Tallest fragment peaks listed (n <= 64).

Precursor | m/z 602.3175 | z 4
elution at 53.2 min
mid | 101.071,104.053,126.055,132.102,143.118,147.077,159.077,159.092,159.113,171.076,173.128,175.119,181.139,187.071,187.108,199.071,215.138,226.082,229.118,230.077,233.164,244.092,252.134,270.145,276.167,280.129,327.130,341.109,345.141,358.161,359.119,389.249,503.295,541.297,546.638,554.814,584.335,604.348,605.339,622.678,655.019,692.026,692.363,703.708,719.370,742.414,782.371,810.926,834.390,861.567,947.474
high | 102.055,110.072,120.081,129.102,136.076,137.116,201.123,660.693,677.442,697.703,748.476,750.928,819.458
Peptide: [-17.0265]-QSVENDIHGLRKVIDDTNITR
Probability: 99%
Modifications: cyclisation to pyroglutamate on the N-terminus | Formula: C101H168N32O36 | Precursor mass error: +4.6 ppm | Share of listed intensity explained: 38% | Backbone bonds with an ion: 15 of 20 | Protein: Keratin, type I cytoskeletal 18 (KRT18, P05783) | Position in protein: 176-196 | Measured neutral mass: 2405.241 Da | Stretches of unproven order: Q1-S2, G9-V13
Peak annotations: {"175.119": "y1", "276.167": "y2", "389.249": "y3", "503.295": "y4", "604.348": "y5", "719.370": "y6", "834.390": "y7", "947.474": "y8", "750.928": "y13^2", "819.458": "y14^2", "546.638": "y14^3", "584.335": "y15^3", "622.678": "y16^3", "660.693": "y17^3", "703.708": "y18^3", "199.071": "b2", "742.414": "y13-NH3^2", "280.129": "b3-H2O", "171.076": "a2", "270.145": "a3", "341.109": "int END-H2O", "359.119": "int END", "101.071": "immonium Q", "102.055": "immonium E", "110.072": "immonium H"}

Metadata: The biological source of the sample is Homo sapiens. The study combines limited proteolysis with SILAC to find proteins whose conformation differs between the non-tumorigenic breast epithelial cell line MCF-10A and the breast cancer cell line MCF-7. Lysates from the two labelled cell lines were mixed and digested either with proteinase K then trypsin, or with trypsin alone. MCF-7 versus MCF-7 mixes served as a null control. Conditions of this sample: strain: MCF-7; material: cell lysate; method: SILAC, Q Exactive; silac pair: MCF-7 vs MCF-7 control. Digestion: trypsin. Dissociation method: HCD.